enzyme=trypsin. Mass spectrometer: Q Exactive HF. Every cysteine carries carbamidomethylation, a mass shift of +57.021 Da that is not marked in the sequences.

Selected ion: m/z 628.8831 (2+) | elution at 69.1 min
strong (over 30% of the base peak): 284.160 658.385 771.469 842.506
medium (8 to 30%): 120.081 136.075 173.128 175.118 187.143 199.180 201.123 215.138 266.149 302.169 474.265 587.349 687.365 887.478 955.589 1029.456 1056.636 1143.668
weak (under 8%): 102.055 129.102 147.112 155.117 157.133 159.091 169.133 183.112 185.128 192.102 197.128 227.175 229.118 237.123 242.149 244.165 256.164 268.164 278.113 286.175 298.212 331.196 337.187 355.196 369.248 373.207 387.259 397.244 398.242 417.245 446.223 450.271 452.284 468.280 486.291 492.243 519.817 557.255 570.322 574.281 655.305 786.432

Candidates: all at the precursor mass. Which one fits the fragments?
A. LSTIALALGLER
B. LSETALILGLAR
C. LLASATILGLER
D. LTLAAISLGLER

A, that is, LSTIALALGLER.

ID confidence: 0.99
Fragment ions: 102.055 [E immonium], 157.133 [int IA-CO], 173.128 [a2], 175.118 [y1], 183.112 [b2-H2O], 185.128 [int IA], 187.143 [int TI-CO], 197.128 [int TI-H2O], 201.123 [b2], 215.138 [int TI], 242.149 [int ALG], 256.164 [int ALA], 268.164 [int TIA-H2O], 284.160 [b3-H2O], 286.175 [int TIA], 298.212 [int IAL], 302.169 [b3], 369.248 [int IALA], 373.207 [int STIA], 397.244 [b4-H2O], 417.245 [y3], 468.280 [b5-H2O], 474.265 [y4], 486.291 [b5], 519.817 [y10-H2O++], 570.322 [y5-NH3], 587.349 [y5], 658.385 [y6], 771.469 [y7], 842.506 [y8], 955.589 [y9], 1056.636 [y10], 1143.668 [y11]